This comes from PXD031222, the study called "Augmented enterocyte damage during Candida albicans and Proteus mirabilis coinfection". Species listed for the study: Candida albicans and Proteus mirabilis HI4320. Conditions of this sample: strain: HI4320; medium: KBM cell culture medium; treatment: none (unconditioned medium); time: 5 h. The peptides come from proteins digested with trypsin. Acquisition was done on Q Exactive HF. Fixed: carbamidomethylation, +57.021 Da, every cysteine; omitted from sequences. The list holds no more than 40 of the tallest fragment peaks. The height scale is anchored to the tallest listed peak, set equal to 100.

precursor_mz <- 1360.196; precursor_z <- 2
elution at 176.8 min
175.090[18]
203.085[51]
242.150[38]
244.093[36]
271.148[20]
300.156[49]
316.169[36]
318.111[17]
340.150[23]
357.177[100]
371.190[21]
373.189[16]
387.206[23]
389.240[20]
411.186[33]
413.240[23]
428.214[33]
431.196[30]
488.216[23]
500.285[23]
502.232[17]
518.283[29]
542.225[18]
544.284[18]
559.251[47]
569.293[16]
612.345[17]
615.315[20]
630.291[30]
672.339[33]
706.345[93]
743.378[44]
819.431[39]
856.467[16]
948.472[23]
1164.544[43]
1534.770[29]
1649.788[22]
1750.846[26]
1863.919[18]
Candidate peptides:
* AMLQDIAILTN[+0.9840]GTVISEEIGMELEK	0.98
Mods: deamidation on N11 | Formula: C117H199N27O42S2 | Calculated mass: 2718.3707 Da | Bond coverage: 15 of 24 | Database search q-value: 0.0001 | Organism: Proteus mirabilis | Precursor neutral mass: 2718.377 Da
Fragment assignments: a2 (175.09), b2 (203.09), int(LQ) (242.15), int(QD) (244.09), int(DIA) (300.16), b3 (316.17), int(GME) (318.11), int(LQD) (357.18), int(MLQ) (373.19), y3 (389.24), int(DIAI) (413.24), int(QDIA) (428.21), int(EIGM) (431.20), int(MLQD) (488.22), y4 (518.28), b5-NH3 (542.23), b5 (559.25), b6 (672.34), y6 (706.35), b7 (743.38), y7 (819.43), b8 (856.47), y8 (948.47), y10 (1164.54), y14 (1534.77), y15 (1649.79), y16 (1750.85), y17 (1863.92)